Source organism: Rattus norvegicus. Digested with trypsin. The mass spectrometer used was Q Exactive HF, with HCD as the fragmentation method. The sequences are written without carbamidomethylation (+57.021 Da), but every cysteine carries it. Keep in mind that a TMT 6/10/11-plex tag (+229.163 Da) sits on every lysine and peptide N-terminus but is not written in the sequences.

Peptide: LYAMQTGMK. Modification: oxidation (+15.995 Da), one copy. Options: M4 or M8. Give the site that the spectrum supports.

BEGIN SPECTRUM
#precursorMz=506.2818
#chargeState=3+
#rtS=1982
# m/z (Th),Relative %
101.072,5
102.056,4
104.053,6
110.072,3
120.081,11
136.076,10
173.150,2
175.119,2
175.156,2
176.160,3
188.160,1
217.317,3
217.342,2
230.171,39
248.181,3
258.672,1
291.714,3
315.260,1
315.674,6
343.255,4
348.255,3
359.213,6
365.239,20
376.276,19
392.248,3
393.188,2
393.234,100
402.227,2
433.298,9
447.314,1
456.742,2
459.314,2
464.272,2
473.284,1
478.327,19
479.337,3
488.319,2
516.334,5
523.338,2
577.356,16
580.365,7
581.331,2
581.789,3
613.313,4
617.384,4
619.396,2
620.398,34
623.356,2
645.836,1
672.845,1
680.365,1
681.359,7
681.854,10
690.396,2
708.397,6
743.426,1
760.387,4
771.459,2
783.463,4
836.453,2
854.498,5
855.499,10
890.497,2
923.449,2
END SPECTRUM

It is on M8, making the peptide LYAMQTGM(ox)K. Modification at M8 explains b4+ at 708.397 and b5+ at 836.453; modification at M4 does not.

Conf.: 0.95
Annotated peaks: 376.28 y1+ | 343.26 b1+ | 577.36 b3+ | 708.40 b4+ | 836.45 b5+ | 459.31 y2-CH4SO+ | 516.33 y3-CH4SO+ | 617.38 y4-CH4SO+ | 923.45 y6-NH3+ | 315.26 a1+ | 478.33 a2+ | 101.07 immonium Q | 104.05 immonium M | 136.08 immonium Y | 230.17 tag ion